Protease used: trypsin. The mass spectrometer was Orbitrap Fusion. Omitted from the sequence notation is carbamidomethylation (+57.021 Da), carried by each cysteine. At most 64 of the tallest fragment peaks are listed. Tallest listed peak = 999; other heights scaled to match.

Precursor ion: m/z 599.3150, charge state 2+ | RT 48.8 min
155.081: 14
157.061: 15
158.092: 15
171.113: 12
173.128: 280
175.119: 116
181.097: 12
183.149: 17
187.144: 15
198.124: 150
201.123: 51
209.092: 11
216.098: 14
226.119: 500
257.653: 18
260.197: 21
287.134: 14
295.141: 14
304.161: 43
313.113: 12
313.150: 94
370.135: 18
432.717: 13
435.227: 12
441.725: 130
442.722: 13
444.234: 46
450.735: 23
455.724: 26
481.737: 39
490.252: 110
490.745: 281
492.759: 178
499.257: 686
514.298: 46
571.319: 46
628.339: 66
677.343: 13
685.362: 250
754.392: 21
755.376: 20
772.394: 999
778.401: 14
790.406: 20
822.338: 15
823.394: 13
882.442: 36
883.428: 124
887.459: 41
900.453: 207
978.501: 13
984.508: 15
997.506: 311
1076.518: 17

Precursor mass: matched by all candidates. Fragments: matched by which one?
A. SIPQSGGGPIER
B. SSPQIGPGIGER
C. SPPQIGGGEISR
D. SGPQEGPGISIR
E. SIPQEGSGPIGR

The peptide is SIPQSGGGPIER (A).

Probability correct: 99%
Peak identities:
  772.394 y8+
  499.257 y10++
  226.119 internal-PQ
  997.506 y10+
  490.745 y10-NH3++
  173.128 a2+
  685.362 y7+
  900.453 y9+
  198.124 internal-PQ-CO
  441.725 y9-H2O++
  883.428 y9-NH3+
  175.119 y1+
  490.252 y10-H2O++
  313.150 internal-PQS
  628.339 y6+
  201.123 b2+
  514.298 y4+
  571.319 y5+
  304.161 y2+
  882.442 y9-H2O+
  158.092 y1-NH3+
  295.141 internal-PQS-H2O
  155.081 internal-GP
  287.134 y2-NH3+
  216.098 internal-QS